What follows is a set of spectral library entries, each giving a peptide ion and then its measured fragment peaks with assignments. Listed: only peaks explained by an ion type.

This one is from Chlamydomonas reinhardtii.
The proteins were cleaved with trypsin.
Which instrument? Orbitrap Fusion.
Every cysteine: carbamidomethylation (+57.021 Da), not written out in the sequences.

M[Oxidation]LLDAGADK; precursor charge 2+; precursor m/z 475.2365
84.0812	27.0 = imm(K-NH3)
86.0969	86.4 = imm(L/I)
129.1020	39.6 = y1-H2O+
130.0862	28.0 = y1-NH3+
147.1125	33.9 = y1+
233.1316	100.0 = a2+
244.0932	8.6 = internal-DAG
261.1266	14.2 = b2+
262.1395	35.5 = y2+
315.1306	9.2 = internal-DAGA
390.1967	12.3 = y4+
443.2357	35.5 = precursor-CH4SO++
461.2336	61.2 = y5+
576.2601	60.0 = y6+
689.3449	72.6 = y7+
Chance of being right: 99%